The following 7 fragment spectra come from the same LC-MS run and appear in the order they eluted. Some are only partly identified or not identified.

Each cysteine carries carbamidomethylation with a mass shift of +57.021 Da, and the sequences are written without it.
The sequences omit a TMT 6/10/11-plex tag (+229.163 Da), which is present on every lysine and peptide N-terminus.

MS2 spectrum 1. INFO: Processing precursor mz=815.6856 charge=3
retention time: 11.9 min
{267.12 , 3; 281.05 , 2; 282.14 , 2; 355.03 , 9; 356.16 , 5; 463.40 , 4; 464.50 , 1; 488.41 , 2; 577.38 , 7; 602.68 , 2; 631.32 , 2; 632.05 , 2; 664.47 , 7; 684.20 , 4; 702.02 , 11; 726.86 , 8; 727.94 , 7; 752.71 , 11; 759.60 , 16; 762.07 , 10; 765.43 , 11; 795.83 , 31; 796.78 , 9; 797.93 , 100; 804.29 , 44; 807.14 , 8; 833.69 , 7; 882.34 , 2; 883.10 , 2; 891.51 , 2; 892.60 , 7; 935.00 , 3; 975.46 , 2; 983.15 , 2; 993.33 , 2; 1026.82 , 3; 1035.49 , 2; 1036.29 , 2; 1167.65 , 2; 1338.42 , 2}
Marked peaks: 463.40 is y2; 577.38 is y3; 664.47 is y4; 892.60 is y6; 1338.42 is b12; 726.86 is b13 2+
Peptide candidates:
1. M(+15.99)SGGSTM(+15.99)S(+79.97)SGGGNTNNSNSK [0.25]
2. M(+15.99)SGGSTM(+15.99)SS(+79.97)GGGNTNNSNSK [0.25]
3. M(+15.99)SGGS(+79.97)TM(+15.99)SSGGGNTNNSNSK [0.20]
4. M(+15.99)S(+79.97)GGSTM(+15.99)SSGGGNTNNSNSK [0.10]
The peaks do not settle the modification site.

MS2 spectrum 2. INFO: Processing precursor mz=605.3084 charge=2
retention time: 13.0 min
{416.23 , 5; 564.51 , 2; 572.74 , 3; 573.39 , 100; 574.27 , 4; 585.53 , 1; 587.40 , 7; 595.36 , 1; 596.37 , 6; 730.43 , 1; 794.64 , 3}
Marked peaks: 416.23 is b2; 596.37 is precursor-H2O 2+
Peptide candidates:
1. ADLSGM(+15.99)SGAR [0.60]

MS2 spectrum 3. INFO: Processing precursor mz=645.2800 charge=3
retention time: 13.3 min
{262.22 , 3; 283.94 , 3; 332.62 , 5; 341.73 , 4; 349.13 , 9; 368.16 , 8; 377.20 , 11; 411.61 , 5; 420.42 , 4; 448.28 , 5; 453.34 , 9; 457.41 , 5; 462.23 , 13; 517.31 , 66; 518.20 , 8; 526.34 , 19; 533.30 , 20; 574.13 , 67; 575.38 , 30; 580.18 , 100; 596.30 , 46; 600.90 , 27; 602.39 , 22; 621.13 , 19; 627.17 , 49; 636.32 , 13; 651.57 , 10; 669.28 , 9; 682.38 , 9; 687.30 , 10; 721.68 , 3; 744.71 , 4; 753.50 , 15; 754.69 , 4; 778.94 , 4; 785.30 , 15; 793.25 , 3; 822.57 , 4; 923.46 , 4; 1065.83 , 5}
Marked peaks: 262.22 is y2; 349.13 is y3; 420.42 is y4; 517.31 is y5; 785.30 is y7; 457.41 is y8 2+; 627.17 is y11 2+; 682.38 is b4; 341.73 is b4 2+; 753.50 is b5; 377.20 is b5 2+; 793.25 is b12 2+; 687.30 is y7-H3PO4; 448.28 is y8-H2O 2+; 822.57 is b6-H3PO4; 411.61 is b6-H3PO4 2+; 923.46 is b7-H3PO4; 462.23 is b7-H3PO4 2+; 526.34 is b8-H3PO4 2+; 744.71 is b12-H3PO4 2+; 518.20 is y5 isotope; 754.69 is b5 isotope
Peptide candidates:
1. HEVSAS(+79.97)TQST(+79.97)PASSR [0.70]
2. HEVSAS(+79.97)TQS(+79.97)TPASSR [0.15]
3. HEVS(+79.97)ASTQST(+79.97)PASSR [0.05]
The peaks do not settle the modification site.

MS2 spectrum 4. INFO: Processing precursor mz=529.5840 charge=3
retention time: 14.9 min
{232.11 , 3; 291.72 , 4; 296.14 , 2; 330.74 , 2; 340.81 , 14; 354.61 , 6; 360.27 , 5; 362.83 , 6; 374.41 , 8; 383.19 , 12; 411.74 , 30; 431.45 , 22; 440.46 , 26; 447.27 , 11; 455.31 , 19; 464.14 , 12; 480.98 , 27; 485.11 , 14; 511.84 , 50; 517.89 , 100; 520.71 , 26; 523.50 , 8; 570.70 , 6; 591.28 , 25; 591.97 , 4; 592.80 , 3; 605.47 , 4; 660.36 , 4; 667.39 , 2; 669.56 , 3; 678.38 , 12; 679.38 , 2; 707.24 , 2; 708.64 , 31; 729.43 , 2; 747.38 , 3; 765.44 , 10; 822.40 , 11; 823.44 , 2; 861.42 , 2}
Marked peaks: 232.11 is y2; 360.27 is y3; 447.27 is y4; 591.28 is y6; 678.38 is y7; 765.44 is y8; 383.19 is y8 2+; 440.46 is y9 2+; 822.40 is b5; 411.74 is b5 2+; 455.31 is b6 2+; 660.36 is y7-H2O; 330.74 is y7-H2O 2+; 747.38 is y8-H2O; 374.41 is y8-H2O 2+; 431.45 is y9-H2O 2+; 605.47 is b10-H2O 2+; 679.38 is y7 isotope; 823.44 is b5 isotope
Peptide candidates:
1. TS(+79.97)PLNSSGSSQGR [0.95]
2. T(+79.97)SPLNSSGSSQGR [0.05]
The peaks do not settle the modification site.
Order taken from the database: T1-L4, G8-S9, G12-R13

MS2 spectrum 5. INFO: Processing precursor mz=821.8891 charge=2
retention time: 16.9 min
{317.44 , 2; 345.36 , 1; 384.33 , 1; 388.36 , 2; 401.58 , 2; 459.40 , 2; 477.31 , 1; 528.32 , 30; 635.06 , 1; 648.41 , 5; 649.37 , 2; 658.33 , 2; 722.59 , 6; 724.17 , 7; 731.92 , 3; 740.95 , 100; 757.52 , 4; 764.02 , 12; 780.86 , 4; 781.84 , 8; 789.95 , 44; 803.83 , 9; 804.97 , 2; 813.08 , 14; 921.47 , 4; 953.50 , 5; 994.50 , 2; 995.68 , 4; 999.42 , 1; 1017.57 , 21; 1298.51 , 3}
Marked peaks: 722.59 is y6; 1017.57 is y9; 388.36 is b2; 459.40 is b3; 921.47 is b7; 384.33 is y3-NH3; 528.32 is b4-H3PO4; 813.08 is precursor-H2O 2+
Peptide candidates:
1. SAAS(+79.97)PVVSSM(+15.99)PER [0.99]
Order taken from the database: S1-A2, P5-V7, S8-R13

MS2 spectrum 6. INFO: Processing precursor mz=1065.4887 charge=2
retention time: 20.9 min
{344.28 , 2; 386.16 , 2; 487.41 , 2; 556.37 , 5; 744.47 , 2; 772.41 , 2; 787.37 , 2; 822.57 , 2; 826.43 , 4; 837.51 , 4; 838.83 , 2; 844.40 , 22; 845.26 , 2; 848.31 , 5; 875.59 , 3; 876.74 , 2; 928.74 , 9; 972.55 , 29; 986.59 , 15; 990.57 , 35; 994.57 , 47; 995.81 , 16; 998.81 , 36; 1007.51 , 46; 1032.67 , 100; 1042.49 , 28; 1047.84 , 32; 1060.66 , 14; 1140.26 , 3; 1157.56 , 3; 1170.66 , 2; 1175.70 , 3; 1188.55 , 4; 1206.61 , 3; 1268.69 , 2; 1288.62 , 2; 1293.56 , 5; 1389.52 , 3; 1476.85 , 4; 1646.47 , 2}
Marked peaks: 1060.66 is y9; 1175.70 is y10; 1476.85 is y13; 826.43 is y7-H2O; 556.37 is b3-H3PO4; 744.47 is b5-H3PO4; 972.55 is b7-H3PO4; 1268.69 is b9-H2O; 848.31 is b14-H3PO4 2+; 844.40 is y7 or b13-H2O 2+; 1042.49 is y9-H2O or a7
Peptide candidates:
1. RTS(+79.97)STLDSEGTFNSYR [0.80]
2. RTSS(+79.97)TLDSEGTFNSYR [0.10]
The peaks do not settle the modification site.

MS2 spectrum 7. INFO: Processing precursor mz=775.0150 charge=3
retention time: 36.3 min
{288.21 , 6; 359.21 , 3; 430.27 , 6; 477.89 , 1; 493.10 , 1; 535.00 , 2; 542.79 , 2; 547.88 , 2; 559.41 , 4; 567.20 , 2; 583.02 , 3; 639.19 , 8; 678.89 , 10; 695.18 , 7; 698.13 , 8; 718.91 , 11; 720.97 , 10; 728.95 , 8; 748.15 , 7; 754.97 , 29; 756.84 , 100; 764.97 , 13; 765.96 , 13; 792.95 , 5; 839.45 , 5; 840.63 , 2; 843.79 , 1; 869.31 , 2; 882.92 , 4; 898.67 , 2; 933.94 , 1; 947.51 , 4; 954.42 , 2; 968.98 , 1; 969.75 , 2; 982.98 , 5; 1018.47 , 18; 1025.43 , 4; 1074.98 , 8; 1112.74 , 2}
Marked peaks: 288.21 is y2; 359.21 is y3; 430.27 is y4; 559.41 is y5; 839.45 is b5; 954.42 is b6; 1025.43 is b7; 678.89 is b10 2+; 882.92 is b13 2+; 947.51 is b14 2+; 982.98 is b15 2+; 1018.47 is b16 2+; 1074.98 is b17 2+; 898.67 is b14-H3PO4 2+; 840.63 is b5 isotope
Peptide candidates:
1. SES(+79.97)LIDASEDS(+79.97)QLEAAIR [0.45]
2. SES(+79.97)LIDAS(+79.97)EDSQLEAAIR [0.20]
3. S(+79.97)ESLIDASEDS(+79.97)QLEAAIR [0.15]
4. S(+79.97)ESLIDAS(+79.97)EDSQLEAAIR [0.10]
The peaks do not settle the modification site.

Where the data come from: The biological source of the sample is Homo sapiens. Experimental condition: strain: ALL-5 primary acute lymphoblastic leukemia cells; material: cells (G1 phase, elutriated); health: acute lymphoblastic leukemia; medium: Iscove's Modified Dulbecco's Medium with supplements; extract: phosphopeptide enriched (TiO2 and Fe-NTA). Protein cleavage by trypsin. Recorded on Orbitrap Fusion Lumos. Fragment tolerance: 0.5 m/z.